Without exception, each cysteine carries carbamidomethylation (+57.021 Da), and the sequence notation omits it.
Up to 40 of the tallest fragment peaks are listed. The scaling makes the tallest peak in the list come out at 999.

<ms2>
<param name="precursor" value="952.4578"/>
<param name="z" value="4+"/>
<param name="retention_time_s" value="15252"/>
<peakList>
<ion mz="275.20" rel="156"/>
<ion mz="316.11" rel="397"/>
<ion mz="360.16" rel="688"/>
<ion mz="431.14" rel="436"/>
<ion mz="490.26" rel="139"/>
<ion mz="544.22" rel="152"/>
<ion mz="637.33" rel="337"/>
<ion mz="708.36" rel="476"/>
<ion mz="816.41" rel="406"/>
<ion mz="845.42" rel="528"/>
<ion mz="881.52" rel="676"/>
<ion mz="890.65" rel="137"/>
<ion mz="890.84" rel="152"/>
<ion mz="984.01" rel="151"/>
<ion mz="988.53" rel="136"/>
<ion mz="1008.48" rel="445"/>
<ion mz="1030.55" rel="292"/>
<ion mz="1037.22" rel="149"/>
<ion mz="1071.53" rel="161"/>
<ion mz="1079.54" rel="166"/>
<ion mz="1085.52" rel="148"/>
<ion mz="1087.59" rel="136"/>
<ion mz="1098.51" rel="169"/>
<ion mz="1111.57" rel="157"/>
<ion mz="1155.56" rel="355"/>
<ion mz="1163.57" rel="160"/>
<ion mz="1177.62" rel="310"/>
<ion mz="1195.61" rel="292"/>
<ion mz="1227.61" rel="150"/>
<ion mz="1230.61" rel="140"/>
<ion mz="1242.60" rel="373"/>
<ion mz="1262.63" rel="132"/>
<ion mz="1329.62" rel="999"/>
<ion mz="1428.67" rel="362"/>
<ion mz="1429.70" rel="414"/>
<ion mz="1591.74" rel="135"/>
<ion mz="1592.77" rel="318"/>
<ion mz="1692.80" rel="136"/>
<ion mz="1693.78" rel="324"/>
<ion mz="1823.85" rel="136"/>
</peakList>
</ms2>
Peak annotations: y5 (490.26); y6 (637.33); y7 (708.36); y8 (845.42); y9 (1008.48); y10 (1155.56); y11 (1242.60); y13 (1428.67); y14 (1591.74); y15 (1692.80); y16 (1823.85); b3 (360.16); b12 (1329.62); b22-NH3++ (1230.61); b30-NH3++ (1693.78); int DAE (316.11); int DAED (431.14)
Assignment: MLDAEDIVNTARPDEKAIMTYVSSFYHAFSGAQK picked at isotope +1 (confidence 0.55) / MLDAEDIVN(deam)TARPDEKAIMTYVSSFYHAFSGAQK (confidence 0.30)

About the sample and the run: The biological source of the sample is Homo sapiens. The sample: material: colon mucosa biopsy; clinical group: rheumatoid arthritis, gastrointestinal healthy; method: label-free LC-MS/MS, Q Exactive Plus, positive DDA. The digestion used trypsin. Tandem mass spectra were obtained by HCD.